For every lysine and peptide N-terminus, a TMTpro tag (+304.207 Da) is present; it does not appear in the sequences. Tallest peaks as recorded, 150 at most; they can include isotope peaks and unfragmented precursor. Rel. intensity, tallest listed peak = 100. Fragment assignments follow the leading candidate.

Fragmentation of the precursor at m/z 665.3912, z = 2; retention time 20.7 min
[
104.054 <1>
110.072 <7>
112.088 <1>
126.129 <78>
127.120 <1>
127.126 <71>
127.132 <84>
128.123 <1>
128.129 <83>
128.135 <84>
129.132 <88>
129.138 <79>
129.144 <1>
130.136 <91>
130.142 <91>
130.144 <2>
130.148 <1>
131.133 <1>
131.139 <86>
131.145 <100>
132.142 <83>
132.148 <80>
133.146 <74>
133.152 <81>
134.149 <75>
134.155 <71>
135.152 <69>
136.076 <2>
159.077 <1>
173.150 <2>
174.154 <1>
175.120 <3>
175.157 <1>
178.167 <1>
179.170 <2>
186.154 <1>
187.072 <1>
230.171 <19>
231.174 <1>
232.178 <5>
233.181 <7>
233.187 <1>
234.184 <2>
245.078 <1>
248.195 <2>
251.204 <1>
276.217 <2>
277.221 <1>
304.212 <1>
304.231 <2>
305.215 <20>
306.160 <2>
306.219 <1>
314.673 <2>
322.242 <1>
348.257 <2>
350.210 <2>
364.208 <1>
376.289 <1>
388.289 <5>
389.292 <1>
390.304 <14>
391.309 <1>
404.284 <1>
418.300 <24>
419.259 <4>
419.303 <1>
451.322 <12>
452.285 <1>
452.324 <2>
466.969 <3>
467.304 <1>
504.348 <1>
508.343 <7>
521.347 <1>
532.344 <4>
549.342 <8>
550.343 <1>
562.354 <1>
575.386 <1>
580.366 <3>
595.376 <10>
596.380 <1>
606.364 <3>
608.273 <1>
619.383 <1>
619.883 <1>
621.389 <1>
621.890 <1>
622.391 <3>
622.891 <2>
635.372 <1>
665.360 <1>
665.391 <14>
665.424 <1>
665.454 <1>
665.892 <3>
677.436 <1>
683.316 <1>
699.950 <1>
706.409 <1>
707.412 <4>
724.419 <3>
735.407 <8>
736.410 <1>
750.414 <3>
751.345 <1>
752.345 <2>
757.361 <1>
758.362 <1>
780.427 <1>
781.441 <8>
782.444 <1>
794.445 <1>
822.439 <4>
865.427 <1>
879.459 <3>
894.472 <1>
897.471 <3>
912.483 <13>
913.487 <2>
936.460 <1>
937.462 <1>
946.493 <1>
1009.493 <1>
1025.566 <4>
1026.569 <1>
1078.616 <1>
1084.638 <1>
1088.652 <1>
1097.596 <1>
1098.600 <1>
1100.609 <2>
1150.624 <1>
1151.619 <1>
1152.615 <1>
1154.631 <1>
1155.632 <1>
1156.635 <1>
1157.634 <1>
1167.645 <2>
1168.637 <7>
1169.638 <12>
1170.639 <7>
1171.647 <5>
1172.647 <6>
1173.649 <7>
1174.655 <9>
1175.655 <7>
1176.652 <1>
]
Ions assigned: 451.322 is y1 +K; 508.343 is y2 +G; 595.376 is y3 +S; 724.419 is y4 +E; 781.441 is y5 +G; 912.483 is y6 +M; 418.300 is b1 +I; 549.342 is b2 +M; 606.364 is b3 +G; 735.407 is b4 +E; 822.439 is b5 +S; 879.459 is b6 +G; 706.409 is y4-H2O; 894.472 is y6-H2O; 390.304 is a1; 521.347 is a2; 707.412 is a4; 794.445 is a5; 665.391 is parent²⁺; 104.054 is Imm-M; 305.215 is whole tag; 126.129 is reporter ion; 127.120 is reporter ion; 127.126 is reporter ion; 127.132 is reporter ion; 128.123 is reporter ion; 128.129 is reporter ion; 128.135 is reporter ion; 129.132 is reporter ion; 129.138 is reporter ion; 129.144 is reporter ion; 130.136 is reporter ion; 130.142 is reporter ion; 130.144 is reporter ion; 130.148 is reporter ion; 131.133 is reporter ion; 131.139 is reporter ion; 131.145 is reporter ion; 132.142 is reporter ion; 132.148 is reporter ion; 133.146 is reporter ion; 133.152 is reporter ion; 134.149 is reporter ion; 134.155 is reporter ion; 135.152 is reporter ion; 306.219 is whole tag+i; 391.309 is a1+i; 419.303 is b1+i; 452.324 is y1+i; 550.343 is b2+i; 596.380 is y3+i; 665.892 is parent²⁺+i; 736.410 is b4+i; 782.444 is y5+i; 913.487 is y6+i
Match: IMGESGK
Chance of being right: 99%
PTMs: only the fixed ones
Calculated monoisotopic mass: 1328.7619 Da
Error: +4.5 ppm
Backbone bonds with an ion: 6 of 6
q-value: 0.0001
Measured neutral mass: 1328.768 Da
Order not fixed by the main ion series: none

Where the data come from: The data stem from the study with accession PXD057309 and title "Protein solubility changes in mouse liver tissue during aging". Sample from Mus musculus. Sample conditions: run type: fraction series; material: liver; fraction: 48. The proteins underwent trypsin digestion. Spectra from Orbitrap Exploris 480, fragmentation method HCD.